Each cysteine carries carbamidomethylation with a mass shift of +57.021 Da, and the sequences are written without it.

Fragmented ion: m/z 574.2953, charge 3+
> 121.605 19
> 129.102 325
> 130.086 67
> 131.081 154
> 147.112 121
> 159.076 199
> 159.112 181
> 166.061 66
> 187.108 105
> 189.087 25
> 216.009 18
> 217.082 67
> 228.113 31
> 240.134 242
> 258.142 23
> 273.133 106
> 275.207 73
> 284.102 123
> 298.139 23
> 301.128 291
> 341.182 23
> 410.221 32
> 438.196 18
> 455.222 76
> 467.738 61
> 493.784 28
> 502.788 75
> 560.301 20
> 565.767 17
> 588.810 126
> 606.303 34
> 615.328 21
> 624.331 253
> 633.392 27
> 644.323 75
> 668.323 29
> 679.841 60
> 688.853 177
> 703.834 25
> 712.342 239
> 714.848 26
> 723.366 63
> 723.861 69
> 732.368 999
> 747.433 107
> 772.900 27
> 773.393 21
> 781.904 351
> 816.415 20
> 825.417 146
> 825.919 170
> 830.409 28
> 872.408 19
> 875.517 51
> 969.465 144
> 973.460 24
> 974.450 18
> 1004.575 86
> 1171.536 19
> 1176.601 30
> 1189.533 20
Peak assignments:
129.102	y_1-H2O
130.086	y_1-NH3
131.081	a_2
147.112	y_1
159.076	b_2
159.112	internal-SV-CO
187.108	internal-SV
189.087	internal-SE-CO
217.082	internal-SE
240.134	b_3-H2O
258.142	b_3
275.207	y_2
493.784	y_9-H2O^2
502.788	y_9^2
560.301	y_10^2
588.810	y_11^2
615.328	y_12-H2O^2
624.331	y_12^2
633.392	y_6
679.841	y_13-H2O^2
688.853	y_13^2
723.366	y_14-H2O^2
723.861	y_14-NH3^2
732.368	y_14^2
747.433	y_7
772.900	y_15-H2O^2
773.393	y_15-NH3^2
781.904	y_15^2
816.415	y_16-H2O^2
825.417	y_16^2
825.919	y_16^2 iso1
875.517	y_8
974.450	b_10
1004.575	y_9
Candidates:
1) ASVSEAGDEKNSGTLKK [99%]
Monoisotopic mass: 1719.8639 Da | Precursor mass error: +0.1 ppm | Intensity explained: 74% | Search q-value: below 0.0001 | Observed mass: 1719.864 Da

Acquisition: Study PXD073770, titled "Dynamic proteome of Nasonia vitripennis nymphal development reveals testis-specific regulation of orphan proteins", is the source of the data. organism=Nasonia vitripennis. The digesting enzyme was trypsin. The instrument was Q Exactive HF.